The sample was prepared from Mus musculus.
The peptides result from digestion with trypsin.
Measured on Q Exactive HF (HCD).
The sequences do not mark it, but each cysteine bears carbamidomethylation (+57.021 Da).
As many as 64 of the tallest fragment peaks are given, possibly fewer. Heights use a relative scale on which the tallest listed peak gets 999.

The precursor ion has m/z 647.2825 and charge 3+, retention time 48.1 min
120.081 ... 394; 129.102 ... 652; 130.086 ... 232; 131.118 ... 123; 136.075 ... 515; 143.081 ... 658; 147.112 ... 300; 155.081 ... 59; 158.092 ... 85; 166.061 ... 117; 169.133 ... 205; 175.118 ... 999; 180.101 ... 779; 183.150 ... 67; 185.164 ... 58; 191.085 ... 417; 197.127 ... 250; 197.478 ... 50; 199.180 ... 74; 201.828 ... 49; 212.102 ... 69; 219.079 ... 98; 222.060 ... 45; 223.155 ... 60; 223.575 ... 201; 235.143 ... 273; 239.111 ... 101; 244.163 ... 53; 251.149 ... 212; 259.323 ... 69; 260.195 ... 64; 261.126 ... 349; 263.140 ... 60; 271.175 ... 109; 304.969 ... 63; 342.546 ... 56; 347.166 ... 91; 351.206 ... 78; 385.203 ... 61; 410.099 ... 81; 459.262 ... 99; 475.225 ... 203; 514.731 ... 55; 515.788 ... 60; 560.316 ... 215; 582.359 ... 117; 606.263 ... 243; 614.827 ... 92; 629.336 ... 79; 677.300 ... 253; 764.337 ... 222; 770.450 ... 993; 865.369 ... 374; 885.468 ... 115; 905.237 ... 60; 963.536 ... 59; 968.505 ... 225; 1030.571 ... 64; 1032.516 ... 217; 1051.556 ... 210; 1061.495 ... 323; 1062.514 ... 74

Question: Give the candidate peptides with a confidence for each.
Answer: SMQM(+15.99)FHTPVTSAMQGDR - fairly confident

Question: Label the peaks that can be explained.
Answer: immonium F 120.081, y1-NH3 158.092, y1 175.118, a2 191.085, b2 219.079, y3 347.166, y4 475.225, y5 606.263, y6 677.300, y7 764.337, y10 1061.495

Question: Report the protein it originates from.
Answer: Selenocysteine-specific elongation factor (Eefsec, Q9JHW4), residues 255 to 271.

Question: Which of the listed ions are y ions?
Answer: y1, y3, y4, y5, y6, y7 and y10.